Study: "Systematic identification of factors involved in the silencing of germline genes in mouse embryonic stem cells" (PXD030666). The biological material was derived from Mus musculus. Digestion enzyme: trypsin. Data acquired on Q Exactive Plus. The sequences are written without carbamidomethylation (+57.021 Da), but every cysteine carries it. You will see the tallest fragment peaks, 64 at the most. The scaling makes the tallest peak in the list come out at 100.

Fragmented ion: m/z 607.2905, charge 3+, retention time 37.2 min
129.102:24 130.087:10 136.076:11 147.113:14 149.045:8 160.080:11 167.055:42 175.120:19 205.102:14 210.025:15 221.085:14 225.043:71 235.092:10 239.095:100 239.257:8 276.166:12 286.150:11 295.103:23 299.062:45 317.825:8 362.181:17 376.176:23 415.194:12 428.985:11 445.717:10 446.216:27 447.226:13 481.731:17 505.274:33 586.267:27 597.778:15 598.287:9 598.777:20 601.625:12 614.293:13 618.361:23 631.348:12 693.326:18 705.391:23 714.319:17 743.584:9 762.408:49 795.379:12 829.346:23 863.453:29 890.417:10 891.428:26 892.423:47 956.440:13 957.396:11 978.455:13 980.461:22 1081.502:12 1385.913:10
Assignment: REEGNQDQTGSLTQTR
Confidence: almost certain, 99%
Modified residues: none | Share of listed intensity explained: 27% | Organism: Mus musculus | Measured neutral mass: 1818.850 Da | Order taken from the database: R1-E2, G4-N5, T13-Q14
Interpreted peaks:
175.120 → y1
276.166 → y2
286.150 → b2
415.194 → b3
505.274 → y4
586.267 → b5
601.625 → precursor-NH3 3+
618.361 → y5
705.391 → y6
714.319 → b6
762.408 → y7
829.346 → b7
863.453 → y8
957.396 → b8